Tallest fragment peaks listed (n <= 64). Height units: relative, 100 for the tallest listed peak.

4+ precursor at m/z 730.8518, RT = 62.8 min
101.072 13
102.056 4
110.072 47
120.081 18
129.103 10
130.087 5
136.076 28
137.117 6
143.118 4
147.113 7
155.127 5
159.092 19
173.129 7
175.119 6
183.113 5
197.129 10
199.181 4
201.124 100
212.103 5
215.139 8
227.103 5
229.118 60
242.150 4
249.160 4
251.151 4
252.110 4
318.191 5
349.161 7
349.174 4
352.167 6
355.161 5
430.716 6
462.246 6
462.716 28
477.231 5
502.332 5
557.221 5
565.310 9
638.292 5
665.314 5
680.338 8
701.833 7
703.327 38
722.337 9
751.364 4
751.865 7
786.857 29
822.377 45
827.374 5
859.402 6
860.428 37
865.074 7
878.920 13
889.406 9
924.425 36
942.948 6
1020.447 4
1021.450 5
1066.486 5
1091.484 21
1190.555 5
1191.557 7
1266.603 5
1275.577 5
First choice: DLVPNHLSYYLYNHVAMWPEQSDK with an M+1 precursor (80%) / DLVPN[+0.9840]HLSYYLYNHVAMWPEQSDK (5%)
Interpreted peaks (first sequence): a2 at 201.124, b2 at 229.118, Imm-H at 110.072, y6 at 703.327, Imm-Y at 136.076, y9 at 1091.484, Imm-W at 159.092, Imm-Q at 101.072, y1-H2O at 129.103, int VP at 197.129, y7 at 889.406, int PNH at 349.161, y10+i at 1191.557, y1 at 147.113, y6(2+) at 352.167, int PNHL at 462.246, y14(2+) at 859.402, y4 at 477.231, int PN at 212.103, int PEQ at 355.161, y1-NH3 at 130.087, int PEQSD at 557.221, y8+i at 1021.450, int PE at 227.103, y10 at 1190.555, Imm-E at 102.056, y8 at 1020.447, int NH at 252.110, int HL at 251.151, y3 at 349.174

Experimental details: This one is from Homo sapiens. Experimental condition: strain: HEK293; material: cells; method: SILAC labelling; fraction: 08. Digested with trypsin. Fragmentation mode: HCD.